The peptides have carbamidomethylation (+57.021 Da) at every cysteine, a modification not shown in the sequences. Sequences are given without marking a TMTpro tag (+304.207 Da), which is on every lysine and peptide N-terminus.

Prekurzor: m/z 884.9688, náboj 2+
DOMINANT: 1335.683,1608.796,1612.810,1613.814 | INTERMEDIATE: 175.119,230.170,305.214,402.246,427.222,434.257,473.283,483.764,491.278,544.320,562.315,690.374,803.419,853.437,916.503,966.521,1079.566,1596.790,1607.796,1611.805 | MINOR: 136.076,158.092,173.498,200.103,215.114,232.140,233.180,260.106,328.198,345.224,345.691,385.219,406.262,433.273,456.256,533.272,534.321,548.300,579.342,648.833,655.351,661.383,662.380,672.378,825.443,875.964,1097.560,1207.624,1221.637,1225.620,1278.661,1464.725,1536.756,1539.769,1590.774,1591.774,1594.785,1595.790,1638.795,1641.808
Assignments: 175.119 -> y1 | 232.140 -> y2 | 345.224 -> y3 | 402.246 -> y4 | 473.283 -> y5 | 544.320 -> y6 | 672.378 -> y7 | 803.419 -> y8 | 916.503 -> y9 | 1079.566 -> y10 | 1207.624 -> y11 | 1278.661 -> y12 | 1335.683 -> y13 | 434.257 -> b1 | 491.278 -> b2 | 562.315 -> b3 | 690.374 -> b4 | 853.437 -> b5 | 966.521 -> b6 | 1097.560 -> b7 | 1225.620 -> b8 | 158.092 -> y1-NH3 | 215.114 -> y2-NH3 | 328.198 -> y3-NH3 | 385.219 -> y4-NH3 | 456.256 -> y5-NH3 | 655.351 -> y7-NH3 | 406.262 -> a1 | 534.321 -> a3 | 662.380 -> a4 | 825.443 -> a5 | 875.964 -> precursor-H2O²⁺ | 200.103 -> internal AQ | 260.106 -> internal MQ | 136.076 -> imm Y | 305.214 -> whole tag
Top hit: EGAQYLMQAAGLGR (confidence 99%)
Mods: only the fixed ones | Chemical formula: C70[13C]7H126N20[15N]2O23S | Monoisotopic mass: 1767.9262 Da | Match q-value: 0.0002 | Residues whose order the peaks leave open: none

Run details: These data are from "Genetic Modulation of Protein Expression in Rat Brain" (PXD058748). In terms of species, the sample is from Rattus norvegicus. Recorded for this sample: material: whole brain. The proteins underwent trypsin digestion. These are HCD spectra acquired on Orbitrap Fusion.